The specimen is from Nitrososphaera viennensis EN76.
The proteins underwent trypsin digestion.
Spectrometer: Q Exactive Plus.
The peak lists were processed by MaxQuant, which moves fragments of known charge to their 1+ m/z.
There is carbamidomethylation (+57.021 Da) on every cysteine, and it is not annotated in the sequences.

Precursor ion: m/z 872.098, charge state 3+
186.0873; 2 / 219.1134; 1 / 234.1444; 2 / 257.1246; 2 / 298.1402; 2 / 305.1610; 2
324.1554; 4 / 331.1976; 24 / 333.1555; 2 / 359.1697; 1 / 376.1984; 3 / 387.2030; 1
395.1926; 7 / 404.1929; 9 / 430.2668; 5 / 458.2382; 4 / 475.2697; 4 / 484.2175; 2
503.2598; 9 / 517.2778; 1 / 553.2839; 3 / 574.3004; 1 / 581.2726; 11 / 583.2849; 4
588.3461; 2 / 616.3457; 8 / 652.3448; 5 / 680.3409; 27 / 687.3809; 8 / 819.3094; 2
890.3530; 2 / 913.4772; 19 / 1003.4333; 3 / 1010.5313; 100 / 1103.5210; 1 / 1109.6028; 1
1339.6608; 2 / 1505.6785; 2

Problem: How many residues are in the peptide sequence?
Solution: 26 residues in total.

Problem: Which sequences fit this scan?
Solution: GGAFAVLATNNSTADDVPPEAWVPSK (high, 99%)

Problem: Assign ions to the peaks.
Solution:
- y9, 1010.5313
- int(PPEAWV), 680.3409
- y3, 331.1976
- y8, 913.4772
- int(PPEAW), 581.2726
- b6, 503.2598
- b5, 404.1929
- b7, 616.3457
- b8, 687.3809
- int(PPEA), 395.1926
- y4, 430.2668
- int(PPE), 324.1554
- a6, 475.2697
- int(PEAWV), 583.2849
- a5, 376.1984
- a4, 305.1610
- a7, 588.3461
- b4, 333.1555
- y2, 234.1444
- int(PEAW), 484.2175
- b3, 186.0873
- int(PEA), 298.1402
- y12, 1339.6608
- b16, 1505.6785
- y10, 1109.6028
- int(AF), 219.1134